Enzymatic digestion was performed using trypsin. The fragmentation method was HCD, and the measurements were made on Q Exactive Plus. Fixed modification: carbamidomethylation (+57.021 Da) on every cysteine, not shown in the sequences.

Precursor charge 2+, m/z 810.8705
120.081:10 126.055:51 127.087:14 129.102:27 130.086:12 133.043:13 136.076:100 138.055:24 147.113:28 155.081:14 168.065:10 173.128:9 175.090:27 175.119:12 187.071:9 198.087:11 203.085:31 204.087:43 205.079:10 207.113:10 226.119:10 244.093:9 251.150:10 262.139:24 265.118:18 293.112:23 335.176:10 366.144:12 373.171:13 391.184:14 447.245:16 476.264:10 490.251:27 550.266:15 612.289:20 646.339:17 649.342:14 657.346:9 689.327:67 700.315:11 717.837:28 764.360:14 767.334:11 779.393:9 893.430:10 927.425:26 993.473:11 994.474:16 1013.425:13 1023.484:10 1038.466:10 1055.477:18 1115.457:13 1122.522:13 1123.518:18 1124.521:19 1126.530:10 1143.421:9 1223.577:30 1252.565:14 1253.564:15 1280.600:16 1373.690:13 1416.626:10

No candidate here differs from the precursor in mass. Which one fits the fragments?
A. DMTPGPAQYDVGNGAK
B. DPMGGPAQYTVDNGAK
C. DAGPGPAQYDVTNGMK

Choice C, DAGPGPAQYDVTNGMK. Matched b and y ions per candidate: 1 for A, 1 for B and 15 for C.

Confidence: 99%
Ion assignments:
y1-H2O	129.102
y1-NH3	130.086
imm Y	136.076
y1	147.113
b2	187.071
int AGP	226.119
b3	244.093
y3	335.176
y5	550.266
y11²⁺	612.289
y6	649.342
y13²⁺	689.327
y14²⁺	717.837
y7	764.360
y8	927.425
y9-NH3	1038.466
y9	1055.477
y10	1126.530
y11	1223.577
y12	1280.600